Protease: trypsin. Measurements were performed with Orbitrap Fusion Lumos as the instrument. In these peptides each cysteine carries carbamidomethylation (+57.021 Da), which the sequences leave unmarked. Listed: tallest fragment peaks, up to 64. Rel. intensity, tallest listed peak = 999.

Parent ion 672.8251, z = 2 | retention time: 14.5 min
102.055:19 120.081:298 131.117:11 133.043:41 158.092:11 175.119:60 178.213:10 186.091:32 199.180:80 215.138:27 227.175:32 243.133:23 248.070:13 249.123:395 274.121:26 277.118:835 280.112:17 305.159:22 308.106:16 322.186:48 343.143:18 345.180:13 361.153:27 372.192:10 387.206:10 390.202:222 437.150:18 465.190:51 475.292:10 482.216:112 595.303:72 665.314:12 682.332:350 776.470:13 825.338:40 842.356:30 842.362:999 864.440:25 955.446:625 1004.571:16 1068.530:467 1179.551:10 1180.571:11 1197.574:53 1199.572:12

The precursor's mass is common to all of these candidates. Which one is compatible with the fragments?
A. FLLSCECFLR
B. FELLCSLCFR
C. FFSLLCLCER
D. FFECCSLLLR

Which one? B, FELLCSLCFR.

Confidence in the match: 0.99
What each peak is: 842.362: y_6; 277.118: b_2; 955.446: y_7; 1068.530: y_8; 249.123: a_2; 682.332: y_5; 120.081: imm. F; 390.202: b_3; 482.216: y_3; 199.180: internal-LL-CO; 595.303: y_4; 175.119: y_1; 1197.574: y_9; 465.190: y_3-NH3; 322.186: y_2; 133.043: imm. C(cam); 825.338: y_6-NH3; 227.175: internal-LL; 361.153: internal-LCS; 215.138: internal-EL-CO; 274.121: internal-LC; 243.133: internal-EL; 305.159: y_2-NH3; 102.055: imm. E; 343.143: internal-LCS-H2O; 280.112: internal-CF-CO; 308.106: internal-CF; 248.070: internal-CS; 158.092: y_1-NH3; 387.206: internal-LLC; 1179.551: y_9-H2O; 372.192: b_3-H2O